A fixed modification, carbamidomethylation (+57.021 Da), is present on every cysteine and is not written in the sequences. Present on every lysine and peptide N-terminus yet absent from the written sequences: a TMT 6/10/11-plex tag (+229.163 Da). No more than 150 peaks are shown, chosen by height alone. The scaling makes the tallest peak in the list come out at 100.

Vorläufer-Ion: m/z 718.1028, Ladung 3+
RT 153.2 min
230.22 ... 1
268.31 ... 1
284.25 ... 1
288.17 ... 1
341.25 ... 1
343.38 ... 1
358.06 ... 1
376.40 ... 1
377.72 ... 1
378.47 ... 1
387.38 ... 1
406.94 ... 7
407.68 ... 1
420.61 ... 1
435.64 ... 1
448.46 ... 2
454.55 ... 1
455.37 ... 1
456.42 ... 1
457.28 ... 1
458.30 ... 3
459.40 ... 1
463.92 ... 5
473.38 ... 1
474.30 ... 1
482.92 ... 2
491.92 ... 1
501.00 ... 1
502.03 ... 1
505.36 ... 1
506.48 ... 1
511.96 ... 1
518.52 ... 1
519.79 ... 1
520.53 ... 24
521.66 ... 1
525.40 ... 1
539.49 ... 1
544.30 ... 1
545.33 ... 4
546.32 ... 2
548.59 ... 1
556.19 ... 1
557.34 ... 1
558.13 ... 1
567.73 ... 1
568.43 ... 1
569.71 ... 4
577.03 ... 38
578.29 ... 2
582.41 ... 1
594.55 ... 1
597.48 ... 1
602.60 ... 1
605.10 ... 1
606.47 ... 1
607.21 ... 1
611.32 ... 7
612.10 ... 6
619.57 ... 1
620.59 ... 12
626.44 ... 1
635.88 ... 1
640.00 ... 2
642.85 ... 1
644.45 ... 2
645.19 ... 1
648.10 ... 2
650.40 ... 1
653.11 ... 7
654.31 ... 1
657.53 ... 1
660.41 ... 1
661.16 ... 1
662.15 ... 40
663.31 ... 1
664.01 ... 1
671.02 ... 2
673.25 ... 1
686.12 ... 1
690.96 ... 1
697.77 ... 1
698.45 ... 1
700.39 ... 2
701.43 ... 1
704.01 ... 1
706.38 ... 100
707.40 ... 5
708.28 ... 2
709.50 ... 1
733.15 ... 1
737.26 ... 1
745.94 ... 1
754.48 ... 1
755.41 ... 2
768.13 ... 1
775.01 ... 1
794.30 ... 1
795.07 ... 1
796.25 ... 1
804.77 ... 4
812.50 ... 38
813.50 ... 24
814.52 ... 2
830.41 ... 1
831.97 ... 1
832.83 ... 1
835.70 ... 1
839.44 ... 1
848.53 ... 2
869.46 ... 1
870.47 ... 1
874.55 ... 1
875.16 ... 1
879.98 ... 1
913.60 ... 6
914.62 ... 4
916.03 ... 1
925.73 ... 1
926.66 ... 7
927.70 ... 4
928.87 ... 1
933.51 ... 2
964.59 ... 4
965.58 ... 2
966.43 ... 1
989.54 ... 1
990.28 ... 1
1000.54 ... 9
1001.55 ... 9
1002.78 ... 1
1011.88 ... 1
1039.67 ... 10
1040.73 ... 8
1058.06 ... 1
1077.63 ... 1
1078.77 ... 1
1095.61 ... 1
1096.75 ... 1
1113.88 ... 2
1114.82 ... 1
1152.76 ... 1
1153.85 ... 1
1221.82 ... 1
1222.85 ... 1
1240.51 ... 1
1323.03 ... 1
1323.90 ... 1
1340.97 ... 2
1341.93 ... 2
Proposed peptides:
  LLIGQN(+0.98)GLLSTPAVSAVIR - 0.85
  LLIGQ(+0.98)NGLLSTPAVSAVIR - 0.05
These differ only in where the modification sits.
Modified residues: deamidation on N6
Chemical formula: C94[13C]4H171N24[15N]O28
Theoretical neutral mass: 2151.2830 Da
Mass error: +1.7 ppm
Share of listed intensity explained: 53%
Backbone bonds with an ion: 8 of 18
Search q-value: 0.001
From protein: phosphoglucomutase (alpha-D-glucose-1,6-bisphosphate-dependent) (PAPYR_7324, A0ABQ8UIK5)
Residues: 84-102
Organism: Paratrimastix pyriformis
Precursor neutral mass: 2151.287 Da
Assignments, assuming the first:
- 406.94: y(8) 2+
- 448.46: y(9)-H2O 2+
- 458.30: y(4)
- 459.40: y(4) isotope
- 520.53: b(8) 2+
- 545.33: y(5)
- 546.32: y(5) isotope
- 577.03: b(9) 2+
- 611.32: b(10)-H2O 2+
- 620.59: b(10) 2+
- 644.45: y(6)
- 662.15: b(11)-H2O 2+
- 671.02: b(11) 2+
- 804.77: b(14) 2+
- 812.50: y(8)
- 813.50: y(8) isotope
- 913.60: y(9)
- 914.62: y(9) isotope
- 926.66: b(7)
- 927.70: b(7) isotope
- 1000.54: y(10)
- 1039.67: b(8)
- 1040.73: b(8) isotope
- 1340.97: b(11)

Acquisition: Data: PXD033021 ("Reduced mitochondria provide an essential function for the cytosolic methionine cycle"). The sample material stems from Paratrimastix pyriformis. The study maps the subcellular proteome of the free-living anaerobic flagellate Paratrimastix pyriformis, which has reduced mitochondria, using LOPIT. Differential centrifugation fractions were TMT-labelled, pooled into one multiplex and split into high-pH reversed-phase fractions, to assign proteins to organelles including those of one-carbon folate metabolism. Conditions of this sample: material: cells; tmt channels: differential centrifugation subcellular fractions (LOPIT). Peptides were produced with trypsin as the protease. Acquisition: CID on Orbitrap Fusion. The fragment scans are low resolution (about ±0.5 m/z).